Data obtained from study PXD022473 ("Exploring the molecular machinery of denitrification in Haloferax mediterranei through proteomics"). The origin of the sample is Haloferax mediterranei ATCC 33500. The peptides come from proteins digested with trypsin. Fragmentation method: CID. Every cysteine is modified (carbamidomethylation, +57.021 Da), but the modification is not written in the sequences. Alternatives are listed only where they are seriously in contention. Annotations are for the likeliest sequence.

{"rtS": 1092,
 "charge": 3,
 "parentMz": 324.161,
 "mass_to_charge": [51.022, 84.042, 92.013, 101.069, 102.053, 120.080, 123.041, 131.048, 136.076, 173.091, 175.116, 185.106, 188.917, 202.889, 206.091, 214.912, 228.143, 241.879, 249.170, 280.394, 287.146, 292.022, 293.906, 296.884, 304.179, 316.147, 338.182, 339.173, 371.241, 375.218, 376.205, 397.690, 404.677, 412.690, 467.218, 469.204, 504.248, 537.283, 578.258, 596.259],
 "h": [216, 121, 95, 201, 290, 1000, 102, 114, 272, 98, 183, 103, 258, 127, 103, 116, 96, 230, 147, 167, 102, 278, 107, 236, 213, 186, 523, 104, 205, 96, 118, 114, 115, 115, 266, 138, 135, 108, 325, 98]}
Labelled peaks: 175.116: y(1) +R, 338.182: y(2) +Y, 467.218: y(3) +E, 596.259: y(4) +E, 304.179: b(2) +FR, 375.218: b(3) +A, 504.248: b(4) +E, 578.258: y(4)-H2O, 287.146: b(2)-NH3, 228.143: internal RA, 84.042: immonium E-H2O, 102.053: immonium E, 120.080: immonium F, 136.076: immonium Y
Peptide: FRAEEYR [strong, 90%]
PTMs: none
Bond coverage: 5 of 6
Protein match: DUF7319 domain-containing protein (HFX_0815, I3R2S7)
Protein's organism: Haloferax mediterranei
Observed mass: 969.461 Da
Residues the ladder does not order: F1-R2